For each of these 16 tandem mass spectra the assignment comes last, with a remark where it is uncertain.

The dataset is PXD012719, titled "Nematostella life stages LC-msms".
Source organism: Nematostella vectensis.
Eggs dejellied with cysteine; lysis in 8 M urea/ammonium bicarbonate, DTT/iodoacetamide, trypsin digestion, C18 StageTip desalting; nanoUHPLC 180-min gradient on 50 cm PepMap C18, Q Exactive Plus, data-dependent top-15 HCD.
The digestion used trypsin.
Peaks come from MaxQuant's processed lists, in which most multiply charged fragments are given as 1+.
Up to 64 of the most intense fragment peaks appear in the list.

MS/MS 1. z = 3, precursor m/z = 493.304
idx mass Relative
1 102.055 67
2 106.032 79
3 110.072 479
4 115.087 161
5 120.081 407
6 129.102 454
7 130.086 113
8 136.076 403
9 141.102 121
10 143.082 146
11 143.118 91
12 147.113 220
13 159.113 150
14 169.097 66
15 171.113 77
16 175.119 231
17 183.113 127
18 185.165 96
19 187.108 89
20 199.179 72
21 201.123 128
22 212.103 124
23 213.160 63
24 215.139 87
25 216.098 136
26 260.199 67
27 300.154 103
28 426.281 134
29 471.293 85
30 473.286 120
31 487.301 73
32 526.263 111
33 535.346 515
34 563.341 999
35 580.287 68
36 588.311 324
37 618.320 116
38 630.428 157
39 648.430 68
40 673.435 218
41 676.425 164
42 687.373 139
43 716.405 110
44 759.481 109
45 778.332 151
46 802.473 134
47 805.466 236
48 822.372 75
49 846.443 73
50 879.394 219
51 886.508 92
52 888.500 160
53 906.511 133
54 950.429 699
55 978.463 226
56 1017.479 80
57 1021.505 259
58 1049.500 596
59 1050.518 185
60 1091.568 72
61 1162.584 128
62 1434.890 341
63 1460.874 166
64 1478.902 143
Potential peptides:
#1 GRVIHLETLLK(+43.01)R - probable
Ions assigned:
102.06 → E immonium
110.07 → H immonium
175.12 → y1
426.28 → b4
487.30 → prec-H2O³⁺
535.35 → a5
563.34 → b5
648.43 → a6
673.44 → y5
676.43 → b6
802.47 → y6
805.47 → b7
888.50 → b8-H2O
906.51 → b8

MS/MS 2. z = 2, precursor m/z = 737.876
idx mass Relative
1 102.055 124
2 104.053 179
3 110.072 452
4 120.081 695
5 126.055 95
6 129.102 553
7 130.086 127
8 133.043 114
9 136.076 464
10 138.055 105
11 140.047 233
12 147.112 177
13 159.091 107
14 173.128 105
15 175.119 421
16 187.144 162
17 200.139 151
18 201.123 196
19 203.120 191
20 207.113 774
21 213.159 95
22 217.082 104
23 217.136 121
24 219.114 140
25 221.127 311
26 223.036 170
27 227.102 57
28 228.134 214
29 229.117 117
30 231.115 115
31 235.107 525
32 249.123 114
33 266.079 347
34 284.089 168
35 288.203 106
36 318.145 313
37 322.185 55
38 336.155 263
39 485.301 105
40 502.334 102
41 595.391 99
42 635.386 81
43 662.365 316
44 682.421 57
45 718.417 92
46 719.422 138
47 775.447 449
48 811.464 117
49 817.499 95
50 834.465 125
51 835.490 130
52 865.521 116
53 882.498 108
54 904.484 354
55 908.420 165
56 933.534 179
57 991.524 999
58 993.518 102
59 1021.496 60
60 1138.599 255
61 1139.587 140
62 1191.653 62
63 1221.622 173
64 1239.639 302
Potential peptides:
#1 SFTFSELC(+57.02)TLIR at M+1 - secure
Ions assigned:
102.06 → E immonium
120.08 → F immonium
133.04 → C(cam) immonium
175.12 → y1
207.11 → a2
217.08 → internal SE
221.13 → internal FT-CO
231.12 → internal FT-H2O
235.11 → b2
249.12 → internal FT
288.20 → y2
318.15 → b3-H2O
336.16 → b3
502.33 → y4
662.37 → y5
775.45 → y6
904.48 → y7
991.52 → y8
1138.60 → y9
1221.62 → y10-H2O
1239.64 → y10

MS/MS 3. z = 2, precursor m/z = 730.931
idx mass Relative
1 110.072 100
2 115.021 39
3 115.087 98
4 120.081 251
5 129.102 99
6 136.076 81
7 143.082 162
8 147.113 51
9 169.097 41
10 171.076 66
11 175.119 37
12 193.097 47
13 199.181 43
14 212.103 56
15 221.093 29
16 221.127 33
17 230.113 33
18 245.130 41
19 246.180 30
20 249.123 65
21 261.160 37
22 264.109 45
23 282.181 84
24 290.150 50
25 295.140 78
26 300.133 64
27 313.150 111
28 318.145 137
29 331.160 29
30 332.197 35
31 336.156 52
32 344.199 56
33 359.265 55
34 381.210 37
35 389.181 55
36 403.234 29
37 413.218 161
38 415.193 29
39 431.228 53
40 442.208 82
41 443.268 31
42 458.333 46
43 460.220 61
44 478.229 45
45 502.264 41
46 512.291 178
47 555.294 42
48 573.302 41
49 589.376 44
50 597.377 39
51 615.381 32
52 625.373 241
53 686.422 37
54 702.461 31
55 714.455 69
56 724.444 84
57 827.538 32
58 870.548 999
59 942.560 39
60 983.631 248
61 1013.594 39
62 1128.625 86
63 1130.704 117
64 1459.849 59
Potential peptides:
#1 AASTFLPAIMVLVK - secure
Ions assigned:
115.09 → a2
120.08 → F immonium
129.10 → y1-H2O
143.08 → b2
147.11 → y1
169.10 → internal PA
212.10 → b3-H2O
221.13 → internal TF-CO
230.11 → b3
245.13 → internal IM
246.18 → y2
249.12 → internal TF
261.16 → internal FL
282.18 → internal LPA
313.15 → b4-H2O
318.15 → internal STF-H2O
331.16 → b4
336.16 → internal STF
344.20 → internal IMV
359.27 → y3
413.22 → internal PAIM
443.27 → internal MVLV
458.33 → y4
460.22 → b5-H2O
478.23 → b5
512.29 → internal PAIMV
573.30 → b6-H2O
589.38 → y5
625.37 → internal PAIMVL
702.46 → y6
870.55 → y8
983.63 → y9
1130.70 → y10

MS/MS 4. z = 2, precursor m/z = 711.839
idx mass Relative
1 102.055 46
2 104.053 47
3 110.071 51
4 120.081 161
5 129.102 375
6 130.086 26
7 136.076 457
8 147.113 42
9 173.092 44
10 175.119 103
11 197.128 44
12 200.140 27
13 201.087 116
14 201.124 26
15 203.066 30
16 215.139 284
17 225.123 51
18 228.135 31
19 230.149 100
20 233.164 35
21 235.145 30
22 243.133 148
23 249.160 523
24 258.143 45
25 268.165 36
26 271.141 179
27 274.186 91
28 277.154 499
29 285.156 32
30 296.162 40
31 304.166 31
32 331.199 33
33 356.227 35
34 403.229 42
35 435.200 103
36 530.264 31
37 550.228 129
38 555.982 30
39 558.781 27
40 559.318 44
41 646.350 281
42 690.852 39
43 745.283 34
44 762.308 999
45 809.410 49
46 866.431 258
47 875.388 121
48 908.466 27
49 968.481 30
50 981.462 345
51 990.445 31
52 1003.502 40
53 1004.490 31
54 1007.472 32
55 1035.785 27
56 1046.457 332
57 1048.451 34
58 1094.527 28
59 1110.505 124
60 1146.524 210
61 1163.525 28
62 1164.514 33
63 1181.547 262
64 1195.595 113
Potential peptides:
#1 LYVGNLPDDC(+57.02)QK at M+1 - secure
Ions assigned:
129.10 → y1-H2O
130.09 → y1-NH3
136.08 → Y immonium
147.11 → y1
200.14 → internal NL-CO
228.14 → internal NL
249.16 → a2
258.14 → y2-NH3
271.14 → internal VGN
277.15 → b2
285.16 → internal GNL
435.20 → y3
530.26 → b5-NH3
550.23 → y4
745.28 → y6-NH3
762.31 → y6
875.39 → y7
1046.46 → y9

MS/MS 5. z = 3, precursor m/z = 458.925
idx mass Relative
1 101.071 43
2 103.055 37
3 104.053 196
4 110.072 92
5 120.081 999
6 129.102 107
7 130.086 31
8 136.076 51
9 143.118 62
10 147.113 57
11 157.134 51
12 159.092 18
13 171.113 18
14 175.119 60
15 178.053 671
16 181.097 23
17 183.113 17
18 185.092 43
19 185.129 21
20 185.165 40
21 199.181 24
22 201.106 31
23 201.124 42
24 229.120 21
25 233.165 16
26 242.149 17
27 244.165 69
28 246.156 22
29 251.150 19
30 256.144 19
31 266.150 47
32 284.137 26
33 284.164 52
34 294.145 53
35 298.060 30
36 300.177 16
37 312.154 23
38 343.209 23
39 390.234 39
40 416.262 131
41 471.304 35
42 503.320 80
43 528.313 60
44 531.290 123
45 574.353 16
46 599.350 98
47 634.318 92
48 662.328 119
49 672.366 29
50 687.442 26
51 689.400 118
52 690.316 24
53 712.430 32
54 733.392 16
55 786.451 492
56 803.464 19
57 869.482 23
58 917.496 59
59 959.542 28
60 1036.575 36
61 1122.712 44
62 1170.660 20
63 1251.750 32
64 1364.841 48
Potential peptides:
#1 KATVQALMDGLAR at M+1 - secure
Ions assigned:
101.07 → Q immonium
104.05 → M immonium
175.12 → y1
183.11 → b2-NH3
246.16 → y2
256.14 → b5-NH3²⁺
266.15 → y5²⁺
284.16 → b3-NH3
300.18 → b6²⁺
416.26 → y4
528.31 → b5
531.29 → y5
599.35 → b6
662.33 → y6
712.43 → b7

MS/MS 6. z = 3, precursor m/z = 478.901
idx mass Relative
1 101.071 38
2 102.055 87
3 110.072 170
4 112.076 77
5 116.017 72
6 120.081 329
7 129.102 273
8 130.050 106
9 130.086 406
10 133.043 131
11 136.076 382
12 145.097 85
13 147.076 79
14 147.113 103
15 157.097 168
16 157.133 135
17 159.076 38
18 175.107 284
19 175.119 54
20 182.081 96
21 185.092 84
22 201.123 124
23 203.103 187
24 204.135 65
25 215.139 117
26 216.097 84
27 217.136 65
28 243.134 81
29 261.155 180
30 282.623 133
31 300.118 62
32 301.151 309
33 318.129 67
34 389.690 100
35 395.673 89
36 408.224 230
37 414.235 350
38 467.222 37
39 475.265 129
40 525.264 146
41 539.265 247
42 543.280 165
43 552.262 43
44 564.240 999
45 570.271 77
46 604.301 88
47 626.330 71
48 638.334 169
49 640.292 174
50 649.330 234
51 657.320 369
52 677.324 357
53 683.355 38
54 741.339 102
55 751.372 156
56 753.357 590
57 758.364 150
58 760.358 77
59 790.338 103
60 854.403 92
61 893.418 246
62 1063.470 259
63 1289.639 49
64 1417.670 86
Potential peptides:
#1 YREDITNELN(-17.03)GK - favoured
Ions assigned:
102.06 → E immonium
129.10 → y1-H2O
130.09 → y1-NH3
136.08 → Y immonium
147.11 → y1
204.14 → y2
215.14 → internal IT
216.10 → internal TN
243.13 → internal EL
282.62 → b4²⁺
301.15 → y3
389.69 → b6²⁺
414.24 → y4
525.26 → y5-H2O
543.28 → y5
564.24 → b4
640.29 → y6-NH3
649.33 → a5
657.32 → y6
677.32 → b5
741.34 → y7-NH3
758.36 → y7
760.36 → b6-H2O

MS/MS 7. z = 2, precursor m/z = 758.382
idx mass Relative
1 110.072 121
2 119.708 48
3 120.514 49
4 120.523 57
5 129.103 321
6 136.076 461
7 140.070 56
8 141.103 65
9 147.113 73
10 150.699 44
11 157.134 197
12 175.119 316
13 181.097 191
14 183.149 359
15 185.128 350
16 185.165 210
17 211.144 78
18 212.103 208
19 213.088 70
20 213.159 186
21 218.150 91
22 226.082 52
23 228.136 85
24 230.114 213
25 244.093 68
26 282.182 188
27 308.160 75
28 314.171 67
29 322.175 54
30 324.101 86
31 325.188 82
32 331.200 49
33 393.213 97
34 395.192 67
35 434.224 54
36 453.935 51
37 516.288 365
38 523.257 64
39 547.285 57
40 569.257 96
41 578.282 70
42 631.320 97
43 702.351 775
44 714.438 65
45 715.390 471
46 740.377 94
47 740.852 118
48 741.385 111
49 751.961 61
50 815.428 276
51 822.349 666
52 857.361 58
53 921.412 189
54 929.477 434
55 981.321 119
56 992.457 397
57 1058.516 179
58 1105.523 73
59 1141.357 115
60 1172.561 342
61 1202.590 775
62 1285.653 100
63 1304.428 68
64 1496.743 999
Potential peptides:
#1 QTLNENIADNGGLR at M+1 - secure
Ions assigned:
175.12 → y1
212.10 → b2-H2O
213.09 → b2-NH3
228.14 → internal GGL
230.11 → b2
325.19 → b3-H2O
516.29 → y5
569.26 → b5-NH3
578.28 → y11-NH3²⁺
631.32 → y6
702.35 → y7
815.43 → y8
929.48 → y9
1058.52 → y10
1172.56 → y11
1285.65 → y12

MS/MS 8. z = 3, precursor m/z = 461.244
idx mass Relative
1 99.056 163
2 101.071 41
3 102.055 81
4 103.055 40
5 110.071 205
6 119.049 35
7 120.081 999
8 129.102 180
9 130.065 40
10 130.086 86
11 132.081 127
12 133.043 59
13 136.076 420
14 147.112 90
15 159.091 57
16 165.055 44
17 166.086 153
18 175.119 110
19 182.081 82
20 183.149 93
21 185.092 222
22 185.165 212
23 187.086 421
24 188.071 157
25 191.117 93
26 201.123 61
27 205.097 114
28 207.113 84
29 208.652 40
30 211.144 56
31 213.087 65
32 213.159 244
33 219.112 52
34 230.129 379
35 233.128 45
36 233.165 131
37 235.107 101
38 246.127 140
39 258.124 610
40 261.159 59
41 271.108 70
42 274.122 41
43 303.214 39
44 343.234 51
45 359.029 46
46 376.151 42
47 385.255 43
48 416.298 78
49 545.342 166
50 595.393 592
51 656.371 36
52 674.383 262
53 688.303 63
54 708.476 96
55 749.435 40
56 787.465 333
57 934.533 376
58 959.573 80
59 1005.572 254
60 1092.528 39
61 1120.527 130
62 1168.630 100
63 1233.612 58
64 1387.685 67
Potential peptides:
#1 DPYAFLEEIKR at M+1 - secure
Ions assigned:
102.06 → E immonium
120.08 → F immonium
136.08 → Y immonium
175.12 → y1
185.09 → a2
208.65 → y3²⁺
213.09 → b2
303.21 → y2
376.15 → b3
416.30 → y3
545.34 → y4
656.37 → y5-H2O
674.38 → y5
787.47 → y6
934.53 → y7
1005.57 → y8
1168.63 → y9

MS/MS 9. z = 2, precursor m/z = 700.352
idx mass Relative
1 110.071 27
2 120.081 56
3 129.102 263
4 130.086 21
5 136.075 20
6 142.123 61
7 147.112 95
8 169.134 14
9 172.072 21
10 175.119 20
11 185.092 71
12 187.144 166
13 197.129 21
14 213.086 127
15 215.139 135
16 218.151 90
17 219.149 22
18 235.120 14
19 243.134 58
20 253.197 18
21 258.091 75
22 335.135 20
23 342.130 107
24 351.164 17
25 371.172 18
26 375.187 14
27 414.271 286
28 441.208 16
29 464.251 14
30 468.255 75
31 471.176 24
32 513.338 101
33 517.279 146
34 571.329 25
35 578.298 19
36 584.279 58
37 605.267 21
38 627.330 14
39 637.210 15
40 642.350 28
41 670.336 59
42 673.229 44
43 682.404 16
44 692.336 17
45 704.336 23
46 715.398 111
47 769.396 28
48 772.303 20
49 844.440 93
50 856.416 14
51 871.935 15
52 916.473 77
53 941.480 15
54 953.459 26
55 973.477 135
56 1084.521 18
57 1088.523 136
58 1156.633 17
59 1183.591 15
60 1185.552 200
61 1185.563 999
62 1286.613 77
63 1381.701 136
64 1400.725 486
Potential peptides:
#1 ITPDEESDVPVAK - secure
Ions assigned:
129.10 → y1-H2O
130.09 → y1-NH3
147.11 → y1
185.09 → internal PD-CO
187.14 → a2
197.13 → b2-H2O
213.09 → internal PD
215.14 → b2
218.15 → y2
342.13 → internal PDE
414.27 → y4
513.34 → y5
584.28 → y11-H2O²⁺
673.23 → internal PDEESD
715.40 → y7
844.44 → y8
973.48 → y9
1185.56 → y11
1286.61 → y12

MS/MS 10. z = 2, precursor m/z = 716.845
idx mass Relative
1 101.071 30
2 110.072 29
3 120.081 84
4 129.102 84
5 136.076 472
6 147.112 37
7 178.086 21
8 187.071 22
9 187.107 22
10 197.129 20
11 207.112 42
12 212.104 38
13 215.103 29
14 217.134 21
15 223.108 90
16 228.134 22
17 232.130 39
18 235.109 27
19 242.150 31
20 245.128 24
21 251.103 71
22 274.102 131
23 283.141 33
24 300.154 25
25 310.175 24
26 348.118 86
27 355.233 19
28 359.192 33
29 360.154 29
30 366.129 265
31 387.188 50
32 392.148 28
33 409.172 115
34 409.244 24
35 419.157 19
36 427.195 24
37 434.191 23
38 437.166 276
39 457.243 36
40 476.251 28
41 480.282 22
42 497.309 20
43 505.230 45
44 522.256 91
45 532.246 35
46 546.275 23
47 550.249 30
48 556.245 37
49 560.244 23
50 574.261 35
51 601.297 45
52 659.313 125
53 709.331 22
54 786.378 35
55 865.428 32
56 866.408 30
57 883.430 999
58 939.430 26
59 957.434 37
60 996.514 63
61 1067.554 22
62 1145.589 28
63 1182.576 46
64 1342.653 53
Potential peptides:
#1 YSDAIPNAGSFYK - probable
Ions assigned:
120.08 → F immonium
129.10 → y1-H2O
136.08 → Y immonium
147.11 → y1
187.07 → internal DA
207.11 → internal SF-CO
212.10 → internal PN
223.11 → a2
235.11 → internal SF
251.10 → b2
274.10 → internal SDA
283.14 → internal PNA
300.15 → internal DAI
310.18 → y2
348.12 → b3-H2O
366.13 → b3
387.19 → internal SDAI
409.17 → a4
419.16 → b4-H2O
427.20 → internal PNAGS
437.17 → b4
457.24 → y3
522.26 → a5
550.25 → b5
574.26 → internal PNAGSF
601.30 → y5
786.38 → y7
866.41 → y8-NH3
883.43 → y8
996.51 → y9
1067.55 → y10
1182.58 → y11

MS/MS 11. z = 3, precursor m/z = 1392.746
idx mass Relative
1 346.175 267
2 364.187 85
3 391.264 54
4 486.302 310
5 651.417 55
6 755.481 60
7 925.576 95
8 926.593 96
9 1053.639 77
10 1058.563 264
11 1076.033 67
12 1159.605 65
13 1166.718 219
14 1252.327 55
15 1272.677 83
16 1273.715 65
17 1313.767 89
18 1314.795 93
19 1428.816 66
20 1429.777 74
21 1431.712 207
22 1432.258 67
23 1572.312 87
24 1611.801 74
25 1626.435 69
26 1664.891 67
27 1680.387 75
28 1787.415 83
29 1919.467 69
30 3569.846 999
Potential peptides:
#1 YSILKPDC(+57.02)GTSVLEEKPDTMAEGLLLFIQGLGLVPTLR at M+2 - uncertain
Ions assigned:
346.18 → b3-H2O
364.19 → b3
486.30 → y4
755.48 → y7
925.58 → y9
1053.64 → y10
1166.72 → y11
3569.85 → y33

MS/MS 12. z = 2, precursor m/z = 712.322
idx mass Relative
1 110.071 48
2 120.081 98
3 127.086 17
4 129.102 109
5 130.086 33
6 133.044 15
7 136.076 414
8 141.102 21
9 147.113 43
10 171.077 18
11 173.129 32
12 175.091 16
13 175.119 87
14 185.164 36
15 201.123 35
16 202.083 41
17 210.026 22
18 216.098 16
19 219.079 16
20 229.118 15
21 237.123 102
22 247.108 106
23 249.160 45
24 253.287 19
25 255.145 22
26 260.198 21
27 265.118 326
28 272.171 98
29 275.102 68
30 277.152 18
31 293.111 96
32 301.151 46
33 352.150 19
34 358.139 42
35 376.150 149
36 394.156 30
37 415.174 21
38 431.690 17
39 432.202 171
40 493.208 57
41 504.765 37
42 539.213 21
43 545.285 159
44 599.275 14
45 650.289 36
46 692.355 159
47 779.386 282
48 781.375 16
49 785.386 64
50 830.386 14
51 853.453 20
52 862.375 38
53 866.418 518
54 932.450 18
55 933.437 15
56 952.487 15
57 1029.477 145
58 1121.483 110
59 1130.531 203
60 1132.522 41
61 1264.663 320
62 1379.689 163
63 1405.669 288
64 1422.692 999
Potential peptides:
#1 EYTYSSFIC(+57.02)PR at M+1 - secure
Ions assigned:
120.08 → F immonium
133.04 → C(cam) immonium
136.08 → Y immonium
175.12 → y1
255.15 → y2-NH3
265.12 → a2
272.17 → y2
275.10 → b2-H2O
293.11 → b2
352.15 → internal TYS
376.15 → b3-H2O
394.16 → b3
415.17 → y3-NH3
432.20 → y3
539.21 → b4-H2O
545.29 → y4
692.36 → y5
779.39 → y6
866.42 → y7
1029.48 → y8
1130.53 → y9

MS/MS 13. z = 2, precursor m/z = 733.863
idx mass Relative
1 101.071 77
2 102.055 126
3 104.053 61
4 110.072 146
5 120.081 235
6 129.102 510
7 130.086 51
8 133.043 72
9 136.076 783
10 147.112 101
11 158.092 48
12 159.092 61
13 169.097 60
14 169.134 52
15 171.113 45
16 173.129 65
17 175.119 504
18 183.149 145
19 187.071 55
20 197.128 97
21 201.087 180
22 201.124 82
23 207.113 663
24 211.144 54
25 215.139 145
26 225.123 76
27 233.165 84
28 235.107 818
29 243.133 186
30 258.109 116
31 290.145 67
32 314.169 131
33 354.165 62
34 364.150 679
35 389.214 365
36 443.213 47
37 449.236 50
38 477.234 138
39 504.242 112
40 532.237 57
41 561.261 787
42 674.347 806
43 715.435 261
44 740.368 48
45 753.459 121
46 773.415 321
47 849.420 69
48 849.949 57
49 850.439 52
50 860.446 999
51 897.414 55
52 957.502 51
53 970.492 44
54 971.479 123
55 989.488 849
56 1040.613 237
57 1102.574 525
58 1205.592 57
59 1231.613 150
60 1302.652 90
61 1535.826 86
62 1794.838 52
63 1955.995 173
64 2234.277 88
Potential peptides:
#1 YAELESVLGDVDR at M+1 - secure
Ions assigned:
102.06 → E immonium
136.08 → Y immonium
158.09 → y1-NH3
171.11 → internal LG
175.12 → y1
201.09 → internal AE
207.11 → a2
215.14 → internal EL-CO
225.12 → internal EL-H2O
235.11 → b2
243.13 → internal EL
290.15 → y2
314.17 → internal AEL
364.15 → b3
389.21 → y3
443.21 → internal AELE
449.24 → a4
477.23 → b4
504.24 → y4
561.26 → y5
674.35 → y6
773.42 → y7
860.45 → y8
971.48 → y9-H2O
989.49 → y9
1102.57 → y10
1231.61 → y11
1302.65 → y12

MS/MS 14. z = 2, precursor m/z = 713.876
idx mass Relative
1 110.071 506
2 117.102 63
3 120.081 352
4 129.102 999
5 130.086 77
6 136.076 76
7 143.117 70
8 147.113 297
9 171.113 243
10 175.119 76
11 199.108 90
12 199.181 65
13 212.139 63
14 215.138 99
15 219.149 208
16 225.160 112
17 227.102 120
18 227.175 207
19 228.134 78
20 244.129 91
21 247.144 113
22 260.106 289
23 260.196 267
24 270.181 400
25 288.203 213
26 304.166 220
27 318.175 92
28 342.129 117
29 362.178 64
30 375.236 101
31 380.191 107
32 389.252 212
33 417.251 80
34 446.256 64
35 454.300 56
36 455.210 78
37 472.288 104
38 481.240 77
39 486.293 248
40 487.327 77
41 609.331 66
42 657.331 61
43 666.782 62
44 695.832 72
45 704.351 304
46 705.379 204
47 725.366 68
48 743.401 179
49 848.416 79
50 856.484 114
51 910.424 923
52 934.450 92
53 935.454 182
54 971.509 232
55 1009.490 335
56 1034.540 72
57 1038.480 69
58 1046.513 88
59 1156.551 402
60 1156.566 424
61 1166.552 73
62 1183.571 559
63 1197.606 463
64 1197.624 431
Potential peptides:
#1 IGVFVGEDKYGNK at M+1 - secure
Ions assigned:
120.08 → F immonium
129.10 → y1-H2O
130.09 → y1-NH3
136.08 → Y immonium
143.12 → a2
147.11 → y1
171.11 → b2
244.13 → y2-NH3
270.18 → b3
304.17 → internal GVF
318.18 → y3
389.25 → a4
417.25 → b4
481.24 → y4
609.33 → y5
910.42 → y8
1009.49 → y9
1156.57 → y10

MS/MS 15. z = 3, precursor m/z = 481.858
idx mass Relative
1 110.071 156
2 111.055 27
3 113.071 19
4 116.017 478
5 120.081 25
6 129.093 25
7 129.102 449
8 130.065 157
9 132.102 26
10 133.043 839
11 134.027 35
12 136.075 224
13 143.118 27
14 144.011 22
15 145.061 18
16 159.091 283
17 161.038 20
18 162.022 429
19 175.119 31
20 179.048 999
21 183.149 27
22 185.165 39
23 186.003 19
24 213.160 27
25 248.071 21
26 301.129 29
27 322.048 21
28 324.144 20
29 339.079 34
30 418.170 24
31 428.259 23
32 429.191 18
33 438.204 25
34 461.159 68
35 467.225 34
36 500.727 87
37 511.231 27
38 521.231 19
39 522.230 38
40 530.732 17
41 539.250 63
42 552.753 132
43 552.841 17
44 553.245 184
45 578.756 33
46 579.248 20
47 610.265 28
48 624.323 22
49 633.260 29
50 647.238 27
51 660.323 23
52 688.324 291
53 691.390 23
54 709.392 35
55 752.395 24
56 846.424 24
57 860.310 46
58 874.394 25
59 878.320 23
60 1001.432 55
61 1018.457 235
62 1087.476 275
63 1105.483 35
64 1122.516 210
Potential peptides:
#1 KVC(+57.02)YHWSGSC(+57.02)C(+57.02) - secure
Ions assigned:
110.07 → H immonium
133.04 → C(cam) immonium
136.08 → Y immonium
145.06 → internal SG
159.09 → W immonium
161.04 → y1-H2O
179.05 → y1
248.07 → internal SC(+57.02)
301.13 → internal YH
324.14 → internal HW
339.08 → y2
418.17 → internal WSGS
429.19 → b6-NH3²⁺
461.16 → internal C(+57.02)YH
500.73 → b8-H2O²⁺
553.25 → b9²⁺
633.26 → b10²⁺
647.24 → internal C(+57.02)YHW
660.32 → a5
688.32 → b5
874.39 → b6
1001.43 → b8-NH3
1018.46 → b8
1087.48 → b9-H2O
1105.48 → b9

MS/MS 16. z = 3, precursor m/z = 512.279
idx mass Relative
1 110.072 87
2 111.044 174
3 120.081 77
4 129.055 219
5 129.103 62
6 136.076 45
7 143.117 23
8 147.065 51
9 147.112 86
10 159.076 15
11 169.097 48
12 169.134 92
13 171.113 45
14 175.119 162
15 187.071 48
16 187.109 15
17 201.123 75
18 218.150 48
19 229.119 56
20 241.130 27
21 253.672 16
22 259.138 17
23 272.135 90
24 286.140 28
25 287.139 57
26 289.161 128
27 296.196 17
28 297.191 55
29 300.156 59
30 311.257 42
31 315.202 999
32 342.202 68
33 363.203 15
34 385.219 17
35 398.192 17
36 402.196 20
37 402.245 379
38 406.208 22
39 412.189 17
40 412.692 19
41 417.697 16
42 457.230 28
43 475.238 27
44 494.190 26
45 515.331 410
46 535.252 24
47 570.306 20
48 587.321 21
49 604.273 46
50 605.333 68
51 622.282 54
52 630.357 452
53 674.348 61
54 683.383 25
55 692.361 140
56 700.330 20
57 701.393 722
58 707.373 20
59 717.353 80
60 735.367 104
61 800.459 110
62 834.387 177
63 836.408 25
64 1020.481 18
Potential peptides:
#1 (+43.01)-SKFESLVADLINR - probable
Ions assigned:
120.08 → F immonium
143.12 → internal VA-CO
159.08 → internal AD-CO
171.11 → internal VA
175.12 → y1
187.07 → internal AD
201.12 → internal SL
229.12 → internal DL
241.13 → b2-H2O
259.14 → b2
272.14 → y2-NH3
286.14 → internal VAD
289.16 → y2
300.16 → internal ADL
342.20 → internal DLI
385.22 → y3-NH3
402.25 → y3
406.21 → b3
515.33 → y4
535.25 → b4
604.27 → b5-H2O
622.28 → b5
630.36 → y5
683.38 → y6-H2O
701.39 → y6
707.37 → a6
717.35 → b6-H2O
735.37 → b6
800.46 → y7